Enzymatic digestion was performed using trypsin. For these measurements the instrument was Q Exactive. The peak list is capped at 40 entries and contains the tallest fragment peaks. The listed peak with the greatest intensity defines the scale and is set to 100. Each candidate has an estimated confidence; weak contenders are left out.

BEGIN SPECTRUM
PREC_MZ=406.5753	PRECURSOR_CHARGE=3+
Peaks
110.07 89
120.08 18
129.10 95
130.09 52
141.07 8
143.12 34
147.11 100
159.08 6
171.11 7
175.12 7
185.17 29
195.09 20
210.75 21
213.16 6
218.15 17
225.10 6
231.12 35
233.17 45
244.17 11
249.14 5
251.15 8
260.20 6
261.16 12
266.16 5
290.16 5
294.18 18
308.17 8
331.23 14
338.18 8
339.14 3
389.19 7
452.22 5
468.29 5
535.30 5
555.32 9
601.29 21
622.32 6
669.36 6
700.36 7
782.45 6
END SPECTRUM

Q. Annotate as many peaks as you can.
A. y(1) +K 147.11; y(2) +A 218.15; y(3) +L 331.23; y(4) +H 468.29; y(5) +S 555.32; y(6) +N 669.36; y(7) +L 782.45; b(2) +KH 266.16; y(1)-18 129.10; y(1)-17 130.09; b(2)-17 249.14; internal-HGI 308.17; internal-SHL 338.18; internal-NSH 339.14; internal-LNSH 452.22; Imm-H 110.07

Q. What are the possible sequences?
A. KHGILNSHLAK - very strong

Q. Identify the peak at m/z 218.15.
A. Ion: y(2). m/z: 218.15. Corresponds to the last 2 residues (AK), charge 1+.

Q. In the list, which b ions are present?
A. b2.